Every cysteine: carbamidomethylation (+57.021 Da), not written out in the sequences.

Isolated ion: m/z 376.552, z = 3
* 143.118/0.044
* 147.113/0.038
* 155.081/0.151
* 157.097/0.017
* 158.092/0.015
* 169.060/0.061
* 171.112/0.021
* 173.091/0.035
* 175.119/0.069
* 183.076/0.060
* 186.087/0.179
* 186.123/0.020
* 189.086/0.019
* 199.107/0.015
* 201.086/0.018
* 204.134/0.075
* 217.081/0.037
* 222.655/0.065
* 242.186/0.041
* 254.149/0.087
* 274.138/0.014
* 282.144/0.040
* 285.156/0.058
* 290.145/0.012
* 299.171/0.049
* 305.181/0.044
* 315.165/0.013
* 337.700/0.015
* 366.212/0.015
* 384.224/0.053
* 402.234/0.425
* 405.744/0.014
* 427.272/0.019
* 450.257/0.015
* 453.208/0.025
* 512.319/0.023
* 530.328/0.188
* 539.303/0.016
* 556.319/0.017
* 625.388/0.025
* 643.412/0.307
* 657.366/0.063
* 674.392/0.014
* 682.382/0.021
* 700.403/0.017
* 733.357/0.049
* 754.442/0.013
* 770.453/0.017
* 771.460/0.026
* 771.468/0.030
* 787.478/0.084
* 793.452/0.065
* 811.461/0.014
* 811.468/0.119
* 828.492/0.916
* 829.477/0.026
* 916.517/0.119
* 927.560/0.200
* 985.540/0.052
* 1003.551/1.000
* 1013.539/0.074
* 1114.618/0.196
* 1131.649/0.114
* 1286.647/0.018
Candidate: EAVGQLKPTGK
Estimated confidence: 99%
Formula: C49H86N14O16; Theoretical neutral mass: 1126.6346 Da; Cleavages seen: 9 of 10; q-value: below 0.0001; From protein: Nestin (NES, P48681); Protein positions: 609-619; Order not fixed by the main ion series: E1-A2
Explained peaks: [(147.113, "y1 +K"), (204.134, "y2 +G"), (305.181, "y3 +T"), (402.234, "y4 +P"), (530.328, "y5 +K"), (643.412, "y6 +L"), (771.468, "y7 +Q"), (828.492, "y8 +G"), (927.560, "y9 +V"), (201.086, "b2 +EA"), (186.123, "y2-18"), (384.224, "y4-18"), (512.319, "y5-18"), (754.442, "y7-17"), (811.468, "y8-17"), (405.744, "y8-18^2+"), (183.076, "b2-18"), (282.144, "b3-18"), (173.091, "a2"), (143.118, "int AV-28"), (157.097, "int VG"), (158.092, "int GQ-28"), (171.112, "int AV"), (186.087, "int GQ"), (199.107, "int PT"), (242.186, "int LK"), (285.156, "int VGQ"), (299.171, "int GQL")]

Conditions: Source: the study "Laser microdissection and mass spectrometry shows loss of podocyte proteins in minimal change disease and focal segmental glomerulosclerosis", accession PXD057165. Species of origin: Homo sapiens. Sample details: material: kidney glomeruli (laser-microdissected, FFPE biopsy); clinical group: membranous nephropathy. The proteins underwent trypsin digestion. Instrument: Q Exactive.